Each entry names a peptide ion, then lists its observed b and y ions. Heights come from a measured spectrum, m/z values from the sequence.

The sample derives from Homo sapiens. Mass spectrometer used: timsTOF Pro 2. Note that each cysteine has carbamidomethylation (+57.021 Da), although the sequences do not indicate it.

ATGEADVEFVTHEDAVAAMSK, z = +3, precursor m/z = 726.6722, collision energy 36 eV
* 359.156 (494) "b4"
* 365.185 (831) "y3"
* 436.222 (242) "y4"
* 507.260 (641) "y5"
* 529.750 (484) "y10++"
* 580.274 (936) "y11++"
* 606.328 (599) "y6"
* 629.808 (999) "y12++"
* 677.365 (883) "y7"
* 703.343 (641) "y13++"
* 767.864 (263) "y14++"
* 792.392 (389) "y8"
* 817.398 (116) "y15++"
* 836.378 (400) "b16++"
* 874.912 (715) "y16++"
* 910.430 (442) "y17++"
* 921.435 (221) "y9"
* 1003.462 (379) "y19++"
* 1058.494 (379) "y10"
* 1159.541 (568) "y11"
* 1258.610 (116) "y12"
* 1405.678 (105) "y13"
* 1501.644 (105) "b14"
* 1534.721 (579) "y14"
* 1633.789 (273) "y15"

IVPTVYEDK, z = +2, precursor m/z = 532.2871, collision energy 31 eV
* 262.140 (685) "y2"
* 391.182 (685) "y3"
* 554.246 (999) "y4"
* 653.314 (699) "y5"
* 754.362 (956) "y6"
* 851.415 (956) "y7"
* 950.483 (171) "y8"

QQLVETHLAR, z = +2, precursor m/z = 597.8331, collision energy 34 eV
* 246.156 (38) "y2"
* 257.124 (168) "b2"
* 359.240 (325) "y3"
* 370.208 (295) "b3"
* 496.299 (999) "y4"
* 597.347 (854) "y5"
* 598.320 (38) "b5"
* 726.389 (823) "y6"
* 825.458 (762) "y7"
* 938.542 (804) "y8"
* 1020.547 (96) "b9"
* 1066.600 (88) "y9"

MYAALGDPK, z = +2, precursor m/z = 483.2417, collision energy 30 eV
* 244.166 (282) "y2"
* 295.111 (210) "b2"
* 359.193 (261) "y3"
* 366.148 (999) "b3"
* 416.214 (166) "y4"
* 437.185 (297) "b4"
* 529.298 (355) "y5"
* 600.335 (398) "y6"
* 671.372 (550) "y7"
* 834.436 (72) "y8"

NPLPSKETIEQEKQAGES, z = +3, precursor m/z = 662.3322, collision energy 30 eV
* 212.103 (220) "b2"
* 325.187 (999) "b3"
* 363.151 (243) "y4"
* 383.708 (129) "b7++"
* 422.240 (134) "b4"
* 434.232 (63) "b8++"
* 438.707 (170) "y8++"
* 491.210 (63) "y5"
* 503.228 (200) "y9++"
* 509.272 (124) "b5"
* 555.295 (225) "b10++"
* 559.770 (81) "y10++"
* 619.305 (263) "y6"
* 619.325 (66) "b11++"
* 637.367 (63) "b6"
* 683.846 (248) "b12++"
* 738.862 (104) "y13++"
* 747.894 (28) "b13++"
* 748.347 (283) "y7"
* 766.409 (170) "b7"
* 782.378 (76) "y14++"
* 811.923 (94) "b14++"
* 830.905 (554) "y15++"
* 847.441 (25) "b15++"
* 867.457 (124) "b8"
* 875.952 (134) "b16++"
* 876.406 (192) "y8"
* 887.447 (164) "y16++"
* 940.473 (51) "b17++"
* 980.541 (144) "b9"
* 1005.448 (243) "y9"
* 1109.584 (53) "b10"
* 1118.532 (25) "y10"
* 1219.580 (91) "y11"
* 1237.642 (134) "b11"
* 1348.623 (28) "y12"
* 1366.685 (104) "b12"
* 1494.780 (25) "b13"

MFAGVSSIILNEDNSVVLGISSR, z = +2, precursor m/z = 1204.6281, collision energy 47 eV
* 349.183 (586) "y3"
* 407.175 (160) "b4"
* 506.243 (293) "b5"
* 519.289 (999) "y5"
* 632.373 (506) "y6"
* 680.307 (546) "b7"
* 731.441 (133) "y7"
* 793.391 (426) "b8"
* 917.541 (573) "y9"
* 1275.654 (386) "y12"
* 1389.697 (373) "y13"
* 1502.781 (426) "y14"
* 1578.747 (466) "b15"
* 1615.865 (173) "y15"

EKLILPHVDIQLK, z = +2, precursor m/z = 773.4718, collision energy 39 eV
* 260.197 (384) "y2"
* 371.229 (589) "b3"
* 484.313 (500) "b4"
* 597.397 (166) "b5"
* 715.435 (999) "y6"
* 852.494 (256) "y7"
* 949.547 (948) "y8"
* 1045.604 (192) "b9"
* 1062.631 (141) "y9"
* 1175.715 (551) "y10"
* 1288.799 (320) "y11"

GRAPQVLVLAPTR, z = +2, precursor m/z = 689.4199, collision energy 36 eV
* 285.167 (876) "b3"
* 444.257 (999) "y4"
* 510.278 (412) "b5"
* 557.341 (721) "y5"
* 609.347 (237) "b6"
* 656.409 (659) "y6"
* 722.431 (433) "b7"
* 769.493 (268) "y7"
* 821.499 (278) "b8"
* 868.561 (103) "y8"
* 934.583 (268) "b9"
* 1005.620 (566) "b10"
* 1093.673 (443) "y10"
* 1164.710 (103) "y11"
* 1203.721 (278) "b12"

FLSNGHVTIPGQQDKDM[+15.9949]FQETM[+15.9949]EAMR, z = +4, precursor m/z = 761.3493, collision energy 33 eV
* 261.160 (135) "b2"
* 377.197 (580) "y3"
* 533.788 (675) "b10++"
* 656.315 (324) "b6"
* 755.383 (162) "b7"
* 869.431 (324) "b16++"
* 883.365 (310) "y7"
* 969.515 (878) "b9"
* 988.911 (999) "y16++"
* 1037.437 (324) "y17++"

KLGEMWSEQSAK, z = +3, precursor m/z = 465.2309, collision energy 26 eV
* 305.182 (387) "y3"
* 428.250 (163) "b4"
* 433.241 (720) "y4"
* 559.291 (426) "b5"
* 562.283 (999) "y5"
* 624.290 (349) "b11++"
* 649.315 (674) "y6"
* 745.370 (194) "b6"
* 832.402 (77) "b7"
* 835.394 (635) "y7"
* 966.435 (271) "y8"

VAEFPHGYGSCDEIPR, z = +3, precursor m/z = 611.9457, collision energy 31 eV
* 272.172 (429) "y2"
* 300.155 (305) "b3"
* 385.256 (91) "y3"
* 514.298 (371) "y4"
* 603.256 (438) "b11++"
* 629.325 (611) "y5"
* 645.780 (644) "y11++"
* 681.336 (405) "b6"
* 694.307 (999) "y12++"
* 738.357 (471) "b7"
* 767.841 (528) "y13++"
* 789.356 (190) "y6"
* 832.362 (190) "y14++"
* 867.881 (479) "y15++"
* 876.388 (371) "y7"
* 933.409 (91) "y8"
* 958.442 (182) "b9"
* 1096.473 (281) "y9"
* 1153.494 (438) "y10"
* 1290.553 (182) "y11"
* 1387.606 (528) "y12"
* 1449.574 (248) "b13"

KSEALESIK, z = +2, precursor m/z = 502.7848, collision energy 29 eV
* 260.197 (296) "y2"
* 347.229 (212) "y3"
* 476.271 (339) "y4"
* 529.298 (296) "b5"
* 589.356 (229) "y5"
* 658.341 (203) "b6"
* 660.393 (999) "y6"
* 745.373 (483) "b7"
* 789.435 (533) "y7"
* 858.457 (356) "b8"
* 876.467 (821) "y8"

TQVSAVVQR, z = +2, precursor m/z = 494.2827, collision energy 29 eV
* 230.114 (518) "b2"
* 303.178 (160) "y2"
* 329.182 (370) "b3"
* 501.314 (345) "y4"
* 572.352 (123) "y5"
* 659.383 (999) "y6"
* 758.452 (604) "y7"